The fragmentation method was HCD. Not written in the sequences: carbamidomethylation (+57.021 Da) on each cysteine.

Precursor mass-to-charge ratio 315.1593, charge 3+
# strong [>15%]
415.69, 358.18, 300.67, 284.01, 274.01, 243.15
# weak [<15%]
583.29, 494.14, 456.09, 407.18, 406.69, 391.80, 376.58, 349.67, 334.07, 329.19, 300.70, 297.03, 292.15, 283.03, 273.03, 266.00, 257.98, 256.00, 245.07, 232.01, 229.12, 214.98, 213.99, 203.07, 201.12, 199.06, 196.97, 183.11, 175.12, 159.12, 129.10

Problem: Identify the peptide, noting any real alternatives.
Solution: LDDDRGPR
Chance of being right: 0.99
Alternatives: nothing close

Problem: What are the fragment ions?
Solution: y1+ (175.12), a2+ (201.12), b2+ (229.12), y4++ (243.15), y5-NH3++ (292.15), y5++ (300.67), y3+ (329.19), y6-NH3++ (349.67), y6++ (358.18), y7-H2O++ (406.69), y7-NH3++ (407.18), y7++ (415.69), y5-NH3+ (583.29)

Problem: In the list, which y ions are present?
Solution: y1, y3, y4, y5, y6 and y7.

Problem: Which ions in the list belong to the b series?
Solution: b2.

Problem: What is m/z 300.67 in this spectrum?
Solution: You are looking at y5++ at m/z 300.67, which corresponds to the last 5 residues (DRGPR), charge 2+.

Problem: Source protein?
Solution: Eukaryotic translation initiation factor 3 subunit A (EIF3A, Q14152), residues 1073 to 1080.